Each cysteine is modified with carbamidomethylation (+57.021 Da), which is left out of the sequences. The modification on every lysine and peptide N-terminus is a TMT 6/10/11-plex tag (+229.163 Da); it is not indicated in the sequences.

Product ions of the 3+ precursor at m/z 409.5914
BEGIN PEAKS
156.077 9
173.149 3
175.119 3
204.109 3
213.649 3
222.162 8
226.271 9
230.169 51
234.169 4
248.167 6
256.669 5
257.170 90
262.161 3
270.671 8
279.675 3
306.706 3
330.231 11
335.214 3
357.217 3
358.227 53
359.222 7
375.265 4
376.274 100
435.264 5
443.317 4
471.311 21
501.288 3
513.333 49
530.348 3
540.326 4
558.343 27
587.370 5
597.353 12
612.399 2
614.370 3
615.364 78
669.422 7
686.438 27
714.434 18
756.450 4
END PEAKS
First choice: QISGVHK (prob. 99%)
Modifications: only the fixed ones; Chemical formula: C49[13C]8H97N13[15N]2O14; Theoretical neutral mass: 1225.7549 Da; Precursor error: -2.0 ppm; Intensity explained: 86%; Cleavages seen: 6 of 6; From protein: Integrin beta-4 (ITGB4, P16144); Species: Homo sapiens; Residues the ladder does not order: none
Labelled peaks:
BEGIN PEAKS
156.077 9 [?]
173.149 3 [?]
175.119 3 [?]
204.109 3 [?]
213.649 3 [?]
222.162 8 [?]
226.271 9 [?]
230.169 51 [intact tag]
234.169 4 [?]
248.167 6 [?]
256.669 5 [?]
257.170 90 [y2(2+)]
262.161 3 [?]
270.671 8 [?]
279.675 3 [?]
306.706 3 [y3(2+)]
330.231 11 [a1]
335.214 3 [y4(2+)]
357.217 3 [?]
358.227 53 [b1]
359.222 7 [?]
375.265 4 [?]
376.274 100 [y1]
435.264 5 [?]
443.317 4 [a2]
471.311 21 [b2]
501.288 3 [?]
513.333 49 [y2]
530.348 3 [a3]
540.326 4 [?]
558.343 27 [b3]
587.370 5 [a4]
597.353 12 [b4-18]
612.399 2 [y3]
614.370 3 [?]
615.364 78 [b4]
669.422 7 [y4]
686.438 27 [a5]
714.434 18 [b5]
756.450 4 [y5]
END PEAKS

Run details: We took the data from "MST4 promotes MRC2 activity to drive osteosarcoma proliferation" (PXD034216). The specimen is from Homo sapiens. The sample: strain: SaOS-2; material: osteosarcoma cells; tmt mix: MST4 overexpression and empty vector control, three replicates each. The digest was prepared with trypsin. How were the spectra acquired? On Orbitrap Fusion, using HCD.